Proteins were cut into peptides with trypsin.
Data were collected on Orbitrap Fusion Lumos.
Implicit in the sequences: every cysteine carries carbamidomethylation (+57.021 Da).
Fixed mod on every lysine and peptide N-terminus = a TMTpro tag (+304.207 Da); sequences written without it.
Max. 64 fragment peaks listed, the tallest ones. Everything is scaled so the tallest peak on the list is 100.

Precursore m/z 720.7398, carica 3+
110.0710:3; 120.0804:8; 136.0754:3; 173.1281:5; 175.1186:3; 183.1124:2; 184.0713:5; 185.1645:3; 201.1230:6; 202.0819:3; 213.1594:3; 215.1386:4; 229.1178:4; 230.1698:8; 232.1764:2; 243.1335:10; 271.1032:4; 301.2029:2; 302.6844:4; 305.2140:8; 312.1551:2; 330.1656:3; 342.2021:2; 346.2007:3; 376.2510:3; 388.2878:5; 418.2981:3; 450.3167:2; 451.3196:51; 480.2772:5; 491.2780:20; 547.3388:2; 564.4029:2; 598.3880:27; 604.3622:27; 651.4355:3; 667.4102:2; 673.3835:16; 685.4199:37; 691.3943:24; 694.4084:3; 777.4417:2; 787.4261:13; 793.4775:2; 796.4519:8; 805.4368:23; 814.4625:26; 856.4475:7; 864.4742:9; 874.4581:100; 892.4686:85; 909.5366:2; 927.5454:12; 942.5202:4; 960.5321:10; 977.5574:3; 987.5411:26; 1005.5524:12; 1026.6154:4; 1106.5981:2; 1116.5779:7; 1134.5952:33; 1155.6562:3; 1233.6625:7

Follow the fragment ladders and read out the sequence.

The precursor at m/z 720.7398 with charge 3+ has a neutral mass of 2159.198 Da.

The y series is read from the C-terminus and starts from water plus a proton (19.018):
y1 451.3196: +432.3018 = K(+304.21)
y2 598.3880: +147.0684 = F
y3 685.4199: +87.0319 = S
y4 814.4625: +129.0426 = E
y5 927.5454: +113.0829 = L/I
y6 1026.6154: +99.0700 = V
y7 1155.6562: +129.0408 = E
Gap between the last y ion and the whole peptide (MH+): 1004.55 = a gap (residues unknown)

From the N-terminus, the b series, with one proton (1.007) as its origin:
b1 376.2510: +375.2437 = A with the terminal +304.21
b2 491.2780: +115.0270 = D
b3 604.3622: +113.0842 = L/I
b4 691.3943: +87.0321 = S
b5 805.4368: +114.0425 = N
b6 892.4686: +87.0318 = S
b7 1005.5524: +113.0838 = L/I
b8 1134.5952: +129.0428 = E
b9 1233.6625: +99.0673 = V

Matched peptide: ADLSNSIEVLESFK. Calculated mass: 2159.197 Da. Telling L from I takes more than these masses.

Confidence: near certain, 99%
Marked peaks: 120.0804 F immonium, 173.1281 internal LS-CO, 183.1124 internal LS-H2O, 184.0713 internal SN-H2O, 185.1645 internal VL-CO, 201.1230 internal LS, 202.0819 internal SN, 213.1594 internal VL, 215.1386 internal IE-CO, 229.1178 internal DL, 243.1335 internal IE, 305.2140 cleaved tag, 312.1551 internal SIE-H2O, 330.1656 internal SIE, 342.2021 internal IEV, 376.2510 b1, 451.3196 y1, 491.2780 b2, 598.3880 y2, 604.3622 b3, 667.4102 y3-H2O, 673.3835 b4-H2O, 685.4199 y3, 691.3943 b4, 777.4417 a5, 787.4261 b5-H2O, 796.4519 y4-H2O, 805.4368 b5, 814.4625 y4, 864.4742 a6, 874.4581 b6-H2O, 892.4686 b6, 909.5366 y5-H2O, 927.5454 y5, 977.5574 a7, 987.5411 b7-H2O, 1005.5524 b7, 1026.6154 y6, 1106.5981 a8, 1116.5779 b8-H2O, 1134.5952 b8, 1155.6562 y7, 1233.6625 b9